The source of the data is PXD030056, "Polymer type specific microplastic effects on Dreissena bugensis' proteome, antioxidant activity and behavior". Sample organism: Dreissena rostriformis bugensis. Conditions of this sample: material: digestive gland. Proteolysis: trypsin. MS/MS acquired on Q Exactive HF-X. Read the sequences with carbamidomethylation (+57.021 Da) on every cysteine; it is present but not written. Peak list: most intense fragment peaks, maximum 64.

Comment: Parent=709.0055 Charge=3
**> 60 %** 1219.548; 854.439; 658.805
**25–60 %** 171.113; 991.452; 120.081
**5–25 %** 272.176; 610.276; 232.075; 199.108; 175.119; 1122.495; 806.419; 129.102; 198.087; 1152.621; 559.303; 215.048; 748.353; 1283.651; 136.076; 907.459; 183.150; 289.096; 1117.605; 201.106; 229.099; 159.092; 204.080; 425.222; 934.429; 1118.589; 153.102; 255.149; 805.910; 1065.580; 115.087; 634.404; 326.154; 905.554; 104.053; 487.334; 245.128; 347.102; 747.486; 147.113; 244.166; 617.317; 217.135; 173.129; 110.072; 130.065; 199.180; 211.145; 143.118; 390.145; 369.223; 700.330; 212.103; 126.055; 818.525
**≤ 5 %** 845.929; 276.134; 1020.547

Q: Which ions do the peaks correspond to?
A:
mz,ion
175.119,y1
487.334,y4
634.404,y5
747.486,y6
818.525,y7
905.554,y8
1065.580,y9
1152.621,y10
1283.651,y11
805.910,y14^2
854.439,y15^2
232.075,b2
289.096,b3
845.929,y15-NH3^2
204.080,a2
326.154,int PPM
347.102,int CGE
425.222,int PPMV
104.053,M immonium
120.081,F immonium

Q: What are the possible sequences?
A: ACGEPPMVMSCSALFALKR (secure, 99%)
Probably co-isolated: TPPMGWMQWQR, charge 2, m/z 709.33; its peaks: b2 199.108, y4 617.317, y5 748.353, y6 934.429, y7 991.452, y8 1122.495, y9 1219.548